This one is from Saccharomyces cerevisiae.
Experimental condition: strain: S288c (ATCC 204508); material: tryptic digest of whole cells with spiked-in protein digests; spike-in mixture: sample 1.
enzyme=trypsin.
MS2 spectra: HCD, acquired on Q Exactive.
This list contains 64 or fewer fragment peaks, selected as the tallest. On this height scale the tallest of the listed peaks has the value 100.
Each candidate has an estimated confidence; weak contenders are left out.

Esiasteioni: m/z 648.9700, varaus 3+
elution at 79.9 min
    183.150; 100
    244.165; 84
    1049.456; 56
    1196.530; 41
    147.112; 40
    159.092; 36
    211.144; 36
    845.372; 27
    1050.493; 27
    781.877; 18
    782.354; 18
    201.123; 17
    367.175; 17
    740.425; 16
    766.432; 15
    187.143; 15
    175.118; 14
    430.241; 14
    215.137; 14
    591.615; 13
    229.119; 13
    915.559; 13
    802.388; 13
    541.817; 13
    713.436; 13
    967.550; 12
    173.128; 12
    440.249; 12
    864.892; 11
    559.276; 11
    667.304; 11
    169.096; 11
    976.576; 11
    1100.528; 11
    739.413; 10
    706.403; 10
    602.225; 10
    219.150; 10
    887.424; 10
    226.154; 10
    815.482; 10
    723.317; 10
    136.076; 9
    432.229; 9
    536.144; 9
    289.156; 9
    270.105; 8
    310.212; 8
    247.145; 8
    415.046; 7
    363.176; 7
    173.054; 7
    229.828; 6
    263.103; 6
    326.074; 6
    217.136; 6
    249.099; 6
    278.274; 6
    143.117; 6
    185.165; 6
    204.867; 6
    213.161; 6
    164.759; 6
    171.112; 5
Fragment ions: y1 +K at 147.112, y2 +P at 244.165, y3 +W at 430.241, y4 +E at 559.276, y7 +GND at 845.372, y9 +GF at 1049.456, y10 +F at 1196.530, y11^2+ +H at 667.304, y15^3+ at 591.615, b2 +GD at 173.054, b3 +P at 270.105, b10 at 1100.528, y2-H2O at 226.154, internal-PITQ at 440.249, imm. W at 159.092
Match: GDPITQHFGFGNDEWPK
Match confidence: 0.90
Modified residues: none
Formula: C89H121N23O27
Precursor mass error: +4.1 ppm
Explained intensity: 38%
Bond coverage: 10 of 16
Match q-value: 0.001
Protein: DNA-directed RNA polymerase I subunit RPA135 (RPA135, P22138)
Protein positions: 818-834
Residues whose order the peaks leave open: G1-D2, I4-Q6, G9-F10, G11-D13